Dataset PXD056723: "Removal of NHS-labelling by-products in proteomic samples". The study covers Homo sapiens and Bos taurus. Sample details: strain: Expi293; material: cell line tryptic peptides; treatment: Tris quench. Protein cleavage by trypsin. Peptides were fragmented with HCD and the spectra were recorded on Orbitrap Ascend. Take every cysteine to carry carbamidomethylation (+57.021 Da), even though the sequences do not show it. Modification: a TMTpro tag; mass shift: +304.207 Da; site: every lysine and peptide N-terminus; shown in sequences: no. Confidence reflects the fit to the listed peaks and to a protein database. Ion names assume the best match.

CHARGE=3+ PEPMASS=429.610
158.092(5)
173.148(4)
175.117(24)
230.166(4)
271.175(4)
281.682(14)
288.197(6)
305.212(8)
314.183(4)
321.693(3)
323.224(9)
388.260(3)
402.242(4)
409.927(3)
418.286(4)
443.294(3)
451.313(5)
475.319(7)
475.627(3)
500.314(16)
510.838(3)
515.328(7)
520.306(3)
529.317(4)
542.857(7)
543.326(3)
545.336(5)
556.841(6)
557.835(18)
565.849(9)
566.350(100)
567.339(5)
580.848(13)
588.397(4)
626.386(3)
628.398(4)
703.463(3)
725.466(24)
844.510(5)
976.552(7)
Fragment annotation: 175.117 is y1 | 288.197 is y2 | 402.242 is y3 | 515.328 is y4 | 628.398 is y5 | 725.466 is y6 | 281.682 is b2++ | 443.294 is b5++ | 500.314 is b6++ | 158.092 is y1-NH3 | 271.175 is y2-NH3 | 545.336 is b2-NH3 | 321.693 is b3-NH3++ | 305.212 is whole tag
Sequence: TRPLLNIR - 99%
Modifications: only the fixed ones | Calculated monoisotopic mass: 1285.8155 Da | Explained intensity: 35% | Bonds covered: 6 of 7 | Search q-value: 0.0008 | Order not fixed by the main ion series: T1-R2